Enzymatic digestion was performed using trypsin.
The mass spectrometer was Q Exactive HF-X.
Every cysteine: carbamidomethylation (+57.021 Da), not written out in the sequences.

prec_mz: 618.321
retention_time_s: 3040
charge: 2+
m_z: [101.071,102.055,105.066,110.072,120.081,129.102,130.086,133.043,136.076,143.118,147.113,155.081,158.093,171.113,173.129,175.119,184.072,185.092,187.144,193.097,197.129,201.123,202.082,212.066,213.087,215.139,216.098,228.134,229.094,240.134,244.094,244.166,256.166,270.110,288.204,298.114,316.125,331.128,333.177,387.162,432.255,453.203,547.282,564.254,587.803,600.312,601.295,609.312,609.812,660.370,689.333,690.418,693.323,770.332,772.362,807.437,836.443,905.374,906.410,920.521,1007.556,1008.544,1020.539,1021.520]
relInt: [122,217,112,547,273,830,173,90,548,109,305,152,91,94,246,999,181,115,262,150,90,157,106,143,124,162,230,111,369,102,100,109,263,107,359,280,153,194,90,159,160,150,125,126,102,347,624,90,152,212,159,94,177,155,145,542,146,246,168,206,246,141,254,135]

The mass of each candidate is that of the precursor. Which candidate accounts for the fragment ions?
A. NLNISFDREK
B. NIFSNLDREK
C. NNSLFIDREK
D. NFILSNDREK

C fits best. Matched b and y ions per candidate: 4 for A, 5 for B, 9 for C and 3 for D.

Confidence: 0.99
Fragment matches: 102.055 imm. E; 120.081 imm. F; 129.102 y_1-H2O; 130.086 y_1-NH3; 147.113 y_1; 212.066 b_2-NH3; 229.094 b_2; 298.114 b_3-H2O; 316.125 b_3; 432.255 y_3; 547.282 y_4; 609.312 precursor-H2O²⁺; 609.812 precursor-NH3²⁺; 660.370 y_5; 807.437 y_6; 920.521 y_7; 1007.556 y_8